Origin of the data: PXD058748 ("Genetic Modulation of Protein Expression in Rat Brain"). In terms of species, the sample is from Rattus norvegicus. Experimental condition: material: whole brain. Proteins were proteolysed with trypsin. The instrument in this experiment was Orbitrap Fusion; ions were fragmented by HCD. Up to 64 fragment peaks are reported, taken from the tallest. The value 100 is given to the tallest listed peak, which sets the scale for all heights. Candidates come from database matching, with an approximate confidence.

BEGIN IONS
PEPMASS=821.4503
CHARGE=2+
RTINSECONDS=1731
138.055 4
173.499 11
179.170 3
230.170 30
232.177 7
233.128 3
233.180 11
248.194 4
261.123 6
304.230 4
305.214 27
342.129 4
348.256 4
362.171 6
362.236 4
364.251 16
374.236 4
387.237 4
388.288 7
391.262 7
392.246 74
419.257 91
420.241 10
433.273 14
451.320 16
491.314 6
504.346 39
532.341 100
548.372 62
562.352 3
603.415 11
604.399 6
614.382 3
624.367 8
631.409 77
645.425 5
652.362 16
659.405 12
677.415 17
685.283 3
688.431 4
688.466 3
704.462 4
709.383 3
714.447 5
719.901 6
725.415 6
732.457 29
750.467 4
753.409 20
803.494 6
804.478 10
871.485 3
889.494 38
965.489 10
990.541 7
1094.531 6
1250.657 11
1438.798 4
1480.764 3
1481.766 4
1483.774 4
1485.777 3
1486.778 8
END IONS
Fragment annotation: y(1) +K[+304.2071] at 451.320 | y(2) +P at 548.372 | y(3) +E at 677.415 | y(5) +PD at 889.494 | y(6) +T at 990.541 | y(8) +PY at 1250.657 | b(1) +[+304.2071]-S at 392.246 | b(3) +PY at 652.362 | b(4) +T at 753.409 | b(6) +PD at 965.489 | b(7) +E at 1094.531 | y(3)-H2O at 659.405 | y(5)-H2O at 871.485 | a(1) at 364.251 | a(3) at 624.367 | a(4) at 725.415 | PDE internal at 342.129 | PYT internal at 362.171 | cleaved tag at 305.214
Assignment: [+304.2071]-SPYTPDEPK[+304.2071] (0.99)
PTMs: a TMTpro tag on the N-terminus and a TMTpro tag on K9 | Mass error: -2.8 ppm | Matched intensity: 38% | Order not shown by the fragments: P2-Y3, P5-D6